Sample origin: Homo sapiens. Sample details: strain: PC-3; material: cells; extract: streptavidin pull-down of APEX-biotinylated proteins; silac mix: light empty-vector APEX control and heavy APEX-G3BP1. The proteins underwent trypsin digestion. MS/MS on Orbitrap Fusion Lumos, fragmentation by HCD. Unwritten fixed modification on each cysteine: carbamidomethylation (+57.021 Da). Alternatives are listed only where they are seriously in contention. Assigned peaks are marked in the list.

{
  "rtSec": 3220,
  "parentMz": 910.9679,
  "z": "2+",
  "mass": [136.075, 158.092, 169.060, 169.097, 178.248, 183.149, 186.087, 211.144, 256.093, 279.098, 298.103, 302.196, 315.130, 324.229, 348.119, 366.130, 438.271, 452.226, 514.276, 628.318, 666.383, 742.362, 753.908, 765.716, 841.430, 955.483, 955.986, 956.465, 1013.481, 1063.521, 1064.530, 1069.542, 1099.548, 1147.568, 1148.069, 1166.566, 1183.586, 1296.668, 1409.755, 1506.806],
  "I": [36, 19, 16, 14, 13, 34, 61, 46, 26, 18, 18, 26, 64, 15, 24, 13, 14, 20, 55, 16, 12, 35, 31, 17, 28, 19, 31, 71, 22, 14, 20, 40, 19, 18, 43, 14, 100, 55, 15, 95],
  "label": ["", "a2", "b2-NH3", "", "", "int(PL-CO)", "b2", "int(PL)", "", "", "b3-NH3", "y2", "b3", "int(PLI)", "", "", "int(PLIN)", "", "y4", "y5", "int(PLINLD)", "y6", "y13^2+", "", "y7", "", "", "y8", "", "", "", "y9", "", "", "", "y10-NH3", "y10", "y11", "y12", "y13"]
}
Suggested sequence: NAEPLINLDVNNPDFK(+8)
Reliability: 0.99
Formula: C74[13C]6H125N19[15N]2O27; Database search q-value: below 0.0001; Observed mass: 1819.921 Da